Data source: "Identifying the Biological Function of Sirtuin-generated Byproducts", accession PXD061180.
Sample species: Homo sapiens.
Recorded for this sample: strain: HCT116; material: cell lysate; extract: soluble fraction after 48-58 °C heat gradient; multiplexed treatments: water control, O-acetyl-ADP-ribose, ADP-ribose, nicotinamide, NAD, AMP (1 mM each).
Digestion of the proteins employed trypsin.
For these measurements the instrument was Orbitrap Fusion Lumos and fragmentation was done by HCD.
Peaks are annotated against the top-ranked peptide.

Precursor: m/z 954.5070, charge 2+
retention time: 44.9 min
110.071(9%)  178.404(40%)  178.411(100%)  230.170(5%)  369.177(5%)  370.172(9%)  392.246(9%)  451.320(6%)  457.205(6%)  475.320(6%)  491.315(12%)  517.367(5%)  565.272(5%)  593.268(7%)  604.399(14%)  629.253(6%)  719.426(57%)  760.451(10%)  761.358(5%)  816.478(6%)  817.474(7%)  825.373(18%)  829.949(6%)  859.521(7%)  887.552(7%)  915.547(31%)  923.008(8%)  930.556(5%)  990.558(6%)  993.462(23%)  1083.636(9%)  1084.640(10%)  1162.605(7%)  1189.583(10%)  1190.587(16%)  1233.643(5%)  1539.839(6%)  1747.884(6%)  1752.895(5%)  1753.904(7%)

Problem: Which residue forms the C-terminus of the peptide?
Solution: D (aspartate).

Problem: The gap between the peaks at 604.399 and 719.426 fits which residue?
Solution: The spacing comes out at 115.027. That corresponds to aspartate (D), residue mass 115.027.

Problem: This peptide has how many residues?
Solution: 16 residues in total.

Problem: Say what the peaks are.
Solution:
370.17 y3 +HVD
457.21 y4 +S
629.25 y6 +GD
825.37 y8 +PV
993.46 y10 +PA
1189.58 y12 +PV
392.25 b1 +[+304.2071]-S
491.32 b2 +V
604.40 b3 +I
719.43 b4 +D
816.48 b5 +P
915.55 b6 +V
1083.64 b8 +PA
887.55 a6
369.18 PVGD internal
593.27 PVGDSH internal
110.07 immonium H
1084.64 b8 isotope

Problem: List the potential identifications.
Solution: [+304.2071]-SVIDPVPAPVGDSHVD 0.99

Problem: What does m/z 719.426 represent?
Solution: The signal at m/z 719.426 is annotated b4: the first 4 residues (SVID), charge 1+.

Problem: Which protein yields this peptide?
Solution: Serine/threonine-protein kinase PAK 2 (PAK2, Q13177), residues 197 to 212.

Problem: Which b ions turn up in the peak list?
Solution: b1, b2, b3, b4, b5, b6 and b8.

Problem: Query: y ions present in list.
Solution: y3, y4, y6, y8, y10 and y12.